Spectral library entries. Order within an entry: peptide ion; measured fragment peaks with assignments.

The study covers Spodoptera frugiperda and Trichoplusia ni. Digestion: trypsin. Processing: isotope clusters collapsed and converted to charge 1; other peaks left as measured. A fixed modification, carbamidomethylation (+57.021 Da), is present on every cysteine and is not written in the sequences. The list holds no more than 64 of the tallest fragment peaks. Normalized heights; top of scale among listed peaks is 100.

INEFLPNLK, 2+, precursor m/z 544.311
110.07 8
120.08 22 F immonium
129.10 15 y1-H2O
130.09 7 y1-NH3
136.08 7
141.10 5
147.11 12 y1
173.13 6
175.12 10
181.06 4
183.11 17
199.07 4
199.18 23
200.14 8 a2
201.12 3
203.12 4
211.11 14 b2-NH3
212.10 32 internal-PN
216.10 7 internal-NE-CO
217.08 9
226.08 6 internal-NE-H2O
226.15 4
227.18 14
228.13 26 b2
244.09 14 internal-NE
244.17 12
245.08 9
249.12 3 internal-EF-CO
258.11 7
260.20 14 y2
274.19 5
277.12 5 internal-EF
297.19 5
312.15 3
325.19 27 internal-LPN
340.15 7 b3-NH3
343.20 4
346.21 4
357.18 7 b3
357.21 5 y3-NH3
371.19 8
374.13 4
374.24 8 y3
391.16 13 internal-NEF
410.28 3
438.27 3 internal-LPNL
441.21 6
453.28 3 y4-H2O
454.27 11 y4-NH3
459.22 14
471.29 100 y4
484.28 4
584.38 20 y5
631.34 10
730.41 4
731.44 13 y6
771.47 4
842.47 4 y7-H2O
860.49 7 y7
861.46 5
862.44 7
957.50 4 y8-NH3
974.53 11 y8
1099.59 3
Match probability: 0.99

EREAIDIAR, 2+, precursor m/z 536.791
110.07 47
112.09 6 R-NH3 immonium
114.07 3
115.09 6
116.07 5
120.08 7
129.07 4
129.10 37
130.09 11
136.08 30
142.12 4
143.12 5
147.11 16
158.09 13 y1-NH3
171.11 3
175.12 54 y1
181.10 7
200.14 8
201.12 4
209.09 3
217.08 3
226.12 8
227.10 3
229.13 8 y2-NH3
235.07 9
240.10 4
244.13 4
246.16 6 y2
251.11 8
261.16 5
267.12 4
269.12 11 b2-NH3
285.20 4
286.15 6 b2
300.15 4 internal-AID
307.15 5
318.18 7
344.13 3
359.24 44 y3
372.13 6
380.16 6
431.26 4
458.23 4
474.27 11 y4
585.30 5
587.35 8 y5
614.27 4
616.34 4
642.26 7
642.36 5
658.39 13 y6
696.33 8 b6-H2O
701.39 4
714.34 51 b6
769.42 5 y7-H2O
787.43 16 y7
827.43 9 b7
870.47 5 a8
898.46 6 b8
917.45 4
926.51 5 y8-NH3
943.53 24 y8
1054.56 28
1072.58 100 precursor
Match probability: 0.99